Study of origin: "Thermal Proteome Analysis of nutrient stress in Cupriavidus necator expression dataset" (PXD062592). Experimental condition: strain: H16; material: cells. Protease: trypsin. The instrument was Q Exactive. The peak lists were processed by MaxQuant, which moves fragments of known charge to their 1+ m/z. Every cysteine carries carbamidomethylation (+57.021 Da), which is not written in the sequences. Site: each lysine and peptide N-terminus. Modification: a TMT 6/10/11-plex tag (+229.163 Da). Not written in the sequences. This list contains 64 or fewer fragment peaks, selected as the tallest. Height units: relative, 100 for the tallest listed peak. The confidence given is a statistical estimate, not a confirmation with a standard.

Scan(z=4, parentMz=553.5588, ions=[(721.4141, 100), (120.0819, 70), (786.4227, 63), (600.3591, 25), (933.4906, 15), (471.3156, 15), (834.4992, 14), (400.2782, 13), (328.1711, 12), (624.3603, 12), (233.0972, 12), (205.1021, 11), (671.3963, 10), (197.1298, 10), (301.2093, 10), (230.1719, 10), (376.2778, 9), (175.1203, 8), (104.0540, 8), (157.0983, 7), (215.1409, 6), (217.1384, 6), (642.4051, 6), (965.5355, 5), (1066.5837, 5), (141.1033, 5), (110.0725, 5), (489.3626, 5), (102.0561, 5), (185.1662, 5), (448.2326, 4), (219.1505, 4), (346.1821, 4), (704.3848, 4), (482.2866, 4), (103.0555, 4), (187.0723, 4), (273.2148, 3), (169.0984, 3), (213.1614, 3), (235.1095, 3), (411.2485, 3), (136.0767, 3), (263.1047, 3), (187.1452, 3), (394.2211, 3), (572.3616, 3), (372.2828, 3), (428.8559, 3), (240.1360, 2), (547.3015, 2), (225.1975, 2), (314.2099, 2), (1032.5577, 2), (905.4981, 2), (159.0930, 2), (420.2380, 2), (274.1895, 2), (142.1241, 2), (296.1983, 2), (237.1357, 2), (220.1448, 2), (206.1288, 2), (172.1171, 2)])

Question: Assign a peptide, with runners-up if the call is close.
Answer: AVAEADFVITMLPAAAHVR
ID confidence: confident, 99%

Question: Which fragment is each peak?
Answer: 721.4141 -> y7, 120.0819 -> immonium F, 786.4227 -> b6, 600.3591 -> b4, 933.4906 -> b7, 471.3156 -> b3, 834.4992 -> y8, 400.2782 -> b2, 328.1711 -> int. ITM-H2O, 624.3603 -> y6, 233.0972 -> int. TM, 205.1021 -> int. TM-CO, 671.3963 -> b5, 197.1298 -> int. IT-H2O, 301.2093 -> b1, 230.1719 -> whole tag, 175.1203 -> y1, 104.0540 -> immonium M, 215.1409 -> int. IT, 965.5355 -> y9, 1066.5837 -> y10, 141.1033 -> int. PA-CO, 110.0725 -> immonium H, 102.0561 -> immonium E, 185.1662 -> int. VI-CO, 448.2326 -> int. PAAAH, 346.1821 -> int. ITM, 704.3848 -> y7-NH3, 482.2866 -> y4, 187.0723 -> int. AD, 273.2148 -> a1, 169.0984 -> int. PA, 213.1614 -> int. VI, 235.1095 -> int. DF-CO, 411.2485 -> y3, 263.1047 -> int. DF, 187.1452 -> int. IT-CO, 394.2211 -> y3-NH3, 572.3616 -> a4, 372.2828 -> a2, 240.1360 -> int. PAA, 547.3015 -> int. PAAAHV, 314.2099 -> int. VIT, 1032.5577 -> b8, 905.4981 -> a7, 274.1895 -> y2, 296.1983 -> int. VIT-H2O, 237.1357 -> int. HV, 206.1288 -> y3++

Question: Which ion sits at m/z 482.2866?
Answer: At m/z 482.2866 the ion is y4, which denotes the last 4 residues (AHVR), charge 1+.

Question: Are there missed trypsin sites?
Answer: Count: 0.